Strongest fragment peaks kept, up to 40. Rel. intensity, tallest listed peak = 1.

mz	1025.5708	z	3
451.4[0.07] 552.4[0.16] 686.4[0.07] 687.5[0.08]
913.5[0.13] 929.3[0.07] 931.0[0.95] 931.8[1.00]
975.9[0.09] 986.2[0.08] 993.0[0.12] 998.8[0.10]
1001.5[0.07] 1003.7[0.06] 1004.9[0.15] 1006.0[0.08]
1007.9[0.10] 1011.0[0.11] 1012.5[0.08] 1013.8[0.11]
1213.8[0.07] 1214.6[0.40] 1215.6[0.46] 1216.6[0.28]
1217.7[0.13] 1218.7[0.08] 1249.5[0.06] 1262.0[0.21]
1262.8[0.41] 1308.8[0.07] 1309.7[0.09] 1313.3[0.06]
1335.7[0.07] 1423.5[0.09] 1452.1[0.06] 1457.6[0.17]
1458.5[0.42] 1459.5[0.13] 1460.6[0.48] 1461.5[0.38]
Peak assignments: 451.4 y1 | 552.4 y2 | 687.5 y10(2+) | 913.5 a6 | 929.3 b14(2+) | 931.0 y14(2+) | 1003.7 y7-18 | 1012.5 b7 | 1214.6 b9 | 1262.0 b21(2+)
First choice: (tmtpro)-TATESFASDPILYRPVAVALDTK(tmtpro) selected as M+1
Assignment confidence: 35%
Other possibilities: n/a
Measured neutral mass: 3073.691 Da (M+1 peak)

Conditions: Biological source: Homo sapiens. The protease used was trypsin. Instrument: Orbitrap Fusion Lumos (fragmentation by CID). Fragment m/z values are accurate only to about 0.5.